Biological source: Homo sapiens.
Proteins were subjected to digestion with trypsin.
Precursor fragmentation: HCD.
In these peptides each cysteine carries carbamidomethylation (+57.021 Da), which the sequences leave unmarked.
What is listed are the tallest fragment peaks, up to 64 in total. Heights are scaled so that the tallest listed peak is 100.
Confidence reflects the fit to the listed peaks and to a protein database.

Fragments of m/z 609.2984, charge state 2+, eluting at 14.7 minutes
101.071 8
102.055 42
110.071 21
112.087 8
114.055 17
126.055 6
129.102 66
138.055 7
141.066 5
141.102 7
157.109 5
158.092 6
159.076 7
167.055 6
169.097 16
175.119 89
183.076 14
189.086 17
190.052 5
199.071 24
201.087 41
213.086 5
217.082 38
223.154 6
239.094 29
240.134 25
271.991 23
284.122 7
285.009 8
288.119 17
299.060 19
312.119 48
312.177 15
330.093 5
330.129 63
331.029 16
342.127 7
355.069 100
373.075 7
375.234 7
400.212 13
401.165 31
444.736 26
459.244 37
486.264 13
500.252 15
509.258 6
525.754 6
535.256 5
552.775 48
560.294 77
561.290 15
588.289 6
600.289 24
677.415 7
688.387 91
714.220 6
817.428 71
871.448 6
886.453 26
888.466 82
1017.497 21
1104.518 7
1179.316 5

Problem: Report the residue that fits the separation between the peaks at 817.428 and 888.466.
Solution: The step is 71.038; alanine (A) has residue mass 71.037 and matches it.

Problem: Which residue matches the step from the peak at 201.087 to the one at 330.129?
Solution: They sit 129.042 apart, and that matches glutamate (E) (residue mass 129.043).

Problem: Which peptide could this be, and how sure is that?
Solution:
#1 [Acetyl]-ASEAEKTFHR | very high, 99%

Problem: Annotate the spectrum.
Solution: 175.119 -> y1 +R, 312.177 -> y2 +H, 459.244 -> y3 +F, 560.294 -> y4 +T, 688.387 -> y5 +K, 817.428 -> y6 +E, 888.466 -> y7 +A, 444.736 -> y7++, 1017.497 -> y8 +E, 509.258 -> y8++, 552.775 -> y9++ +S, 114.055 -> b1 +[Acetyl]-A, 201.087 -> b2 +S, 330.129 -> b3 +E, 401.165 -> b4 +A, 157.109 -> y1-H2O, 158.092 -> y1-NH3, 400.212 -> y6-H2O++, 871.448 -> y7-NH3, 500.252 -> y8-H2O++, 183.076 -> b2-H2O, 312.119 -> b3-H2O, 600.289 -> precursor-H2O++, 189.086 -> int. SE-CO, 199.071 -> int. SE-H2O, 217.082 -> int. SE, 288.119 -> int. SEA, 102.055 -> immonium E, 110.071 -> immonium H, 112.087 -> immonium R-NH3

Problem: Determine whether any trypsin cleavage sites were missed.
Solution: 1: after K6.

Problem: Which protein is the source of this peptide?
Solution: Tubulin polymerization-promoting protein family member 2 (TPPP2, P59282), residues 2 to 11.

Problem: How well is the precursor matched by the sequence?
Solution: m/z (calc) = 609.2991; error = -1.2 ppm.

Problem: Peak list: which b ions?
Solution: b1, b2, b3 and b4.